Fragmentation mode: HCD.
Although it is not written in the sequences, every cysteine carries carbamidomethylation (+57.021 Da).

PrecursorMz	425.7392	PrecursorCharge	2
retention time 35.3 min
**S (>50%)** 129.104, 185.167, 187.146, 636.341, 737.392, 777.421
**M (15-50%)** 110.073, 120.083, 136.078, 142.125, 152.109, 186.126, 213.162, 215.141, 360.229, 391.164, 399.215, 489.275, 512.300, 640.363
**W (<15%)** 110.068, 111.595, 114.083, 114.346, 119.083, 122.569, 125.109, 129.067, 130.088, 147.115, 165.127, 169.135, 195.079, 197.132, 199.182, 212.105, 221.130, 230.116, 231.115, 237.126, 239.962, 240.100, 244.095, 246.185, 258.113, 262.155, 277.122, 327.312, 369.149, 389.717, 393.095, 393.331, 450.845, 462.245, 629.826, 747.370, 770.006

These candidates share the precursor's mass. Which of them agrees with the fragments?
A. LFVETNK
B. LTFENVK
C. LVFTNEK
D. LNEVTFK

Choose B, LTFENVK. Tally of matched b and y ions: 4 for A, 7 for B, 4 for C and 2 for D.

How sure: near certain
Ion assignments:
mz,ion
120.083,immonium F
129.104,y1-H2O
130.088,y1-NH3
147.115,y1
187.146,a2
197.132,b2-H2O
215.141,b2
246.185,y2
360.229,y3
391.164,internal-FEN
489.275,y4
636.341,y5
737.392,y6